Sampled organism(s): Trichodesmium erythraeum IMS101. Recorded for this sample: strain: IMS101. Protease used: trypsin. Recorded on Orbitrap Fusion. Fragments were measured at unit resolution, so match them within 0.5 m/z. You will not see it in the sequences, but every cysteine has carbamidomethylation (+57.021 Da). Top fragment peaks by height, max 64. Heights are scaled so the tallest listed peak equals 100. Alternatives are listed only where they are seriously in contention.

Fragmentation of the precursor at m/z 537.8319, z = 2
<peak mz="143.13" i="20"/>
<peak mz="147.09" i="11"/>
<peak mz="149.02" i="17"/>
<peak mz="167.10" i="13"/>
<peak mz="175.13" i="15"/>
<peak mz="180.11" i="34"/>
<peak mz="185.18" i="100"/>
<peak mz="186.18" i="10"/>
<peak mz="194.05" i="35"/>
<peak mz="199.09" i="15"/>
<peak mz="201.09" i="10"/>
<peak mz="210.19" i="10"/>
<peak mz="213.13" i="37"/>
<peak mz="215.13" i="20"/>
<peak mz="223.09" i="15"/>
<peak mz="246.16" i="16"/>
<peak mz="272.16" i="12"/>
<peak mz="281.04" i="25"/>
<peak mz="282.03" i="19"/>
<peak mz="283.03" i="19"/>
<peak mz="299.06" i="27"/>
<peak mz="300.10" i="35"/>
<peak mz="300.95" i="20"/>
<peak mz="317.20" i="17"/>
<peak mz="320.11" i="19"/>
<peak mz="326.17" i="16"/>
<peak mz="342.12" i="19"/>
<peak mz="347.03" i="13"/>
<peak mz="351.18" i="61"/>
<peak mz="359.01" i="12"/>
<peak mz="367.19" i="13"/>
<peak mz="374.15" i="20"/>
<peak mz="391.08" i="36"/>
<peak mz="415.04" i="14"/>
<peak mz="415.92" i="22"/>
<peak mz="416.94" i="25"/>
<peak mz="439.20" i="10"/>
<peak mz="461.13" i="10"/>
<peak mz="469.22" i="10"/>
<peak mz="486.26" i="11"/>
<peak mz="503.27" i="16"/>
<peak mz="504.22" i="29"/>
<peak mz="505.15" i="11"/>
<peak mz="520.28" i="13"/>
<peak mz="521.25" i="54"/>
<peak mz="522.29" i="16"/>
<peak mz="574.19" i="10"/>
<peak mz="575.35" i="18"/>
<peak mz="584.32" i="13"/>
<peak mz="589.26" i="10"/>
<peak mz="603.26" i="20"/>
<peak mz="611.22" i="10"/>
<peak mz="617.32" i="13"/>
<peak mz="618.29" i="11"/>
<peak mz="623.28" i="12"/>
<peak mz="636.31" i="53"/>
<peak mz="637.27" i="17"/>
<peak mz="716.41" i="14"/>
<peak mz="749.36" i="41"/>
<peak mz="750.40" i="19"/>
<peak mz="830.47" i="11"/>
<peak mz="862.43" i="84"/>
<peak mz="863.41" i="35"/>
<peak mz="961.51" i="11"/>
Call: IVLIDFGAVK (confidence 75%); or VILIDFGAVK (confidence 20%)
Different peptides fit this precursor.
Observed mass: 1073.649 Da
Assignments for the leading candidate: 147.09 is y1 | 185.18 is a2 | 213.13 is b2 | 246.16 is y2 | 300.10 is y3-17 | 317.20 is y3 | 326.17 is b3 | 374.15 is y4 | 439.20 is b4 | 504.22 is y5-17 | 505.15 is y5-17 isotope | 521.25 is y5 | 522.29 is y5 isotope | 636.31 is y6 | 637.27 is y6 isotope | 749.36 is y7 | 750.40 is y7 isotope | 862.43 is y8 | 863.41 is y8 isotope | 961.51 is y9